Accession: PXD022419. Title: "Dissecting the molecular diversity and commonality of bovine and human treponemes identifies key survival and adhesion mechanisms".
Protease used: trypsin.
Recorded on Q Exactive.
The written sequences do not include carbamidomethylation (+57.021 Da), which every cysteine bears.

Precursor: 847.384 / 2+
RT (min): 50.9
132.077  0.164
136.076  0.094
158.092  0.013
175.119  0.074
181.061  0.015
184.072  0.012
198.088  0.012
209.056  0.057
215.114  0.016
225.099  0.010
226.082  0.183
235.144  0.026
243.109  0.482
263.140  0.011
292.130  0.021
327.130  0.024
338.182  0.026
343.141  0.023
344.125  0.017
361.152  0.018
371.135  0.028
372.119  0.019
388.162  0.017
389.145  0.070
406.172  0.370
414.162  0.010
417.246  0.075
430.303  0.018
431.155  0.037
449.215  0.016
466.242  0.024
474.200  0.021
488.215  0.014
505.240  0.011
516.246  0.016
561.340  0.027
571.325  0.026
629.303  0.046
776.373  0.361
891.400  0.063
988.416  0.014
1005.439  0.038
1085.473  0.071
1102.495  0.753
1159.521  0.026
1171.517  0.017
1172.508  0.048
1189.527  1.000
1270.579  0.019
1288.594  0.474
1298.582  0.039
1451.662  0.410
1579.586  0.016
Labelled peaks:
175.119  y1 +R
338.182  y2 +Y
466.242  y3 +Q
629.303  y4 +Y
776.373  y5 +F
891.400  y6 +D
1005.439  y7 +N
1102.495  y8 +P
1189.527  y9 +S
1288.594  y10 +V
1451.662  y11 +Y
243.109  b2 +NQ
406.172  b3 +Y
505.240  b4 +V
158.092  y1-NH3
449.215  y3-NH3
988.416  y7-NH3
1085.473  y8-NH3
1171.517  y9-H2O
1172.508  y9-NH3
1270.579  y10-H2O
225.099  b2-H2O
226.082  b2-NH3
388.162  b3-H2O
389.145  b3-NH3
488.215  b4-NH3
215.114  a2
235.144  internal-YV-CO
263.140  internal-YV
292.130  internal-QY
327.130  internal-PND
414.162  internal-SPND
474.200  internal-PNDF
136.076  imm(Y)
Suggested sequence: NQYVSPNDFYQYR
How sure: very strong, 99%
PTMs: none | Elemental formula: C77H104N20O24 | Calculated monoisotopic mass: 1692.7532 Da | Measured neutral mass: 1692.753 Da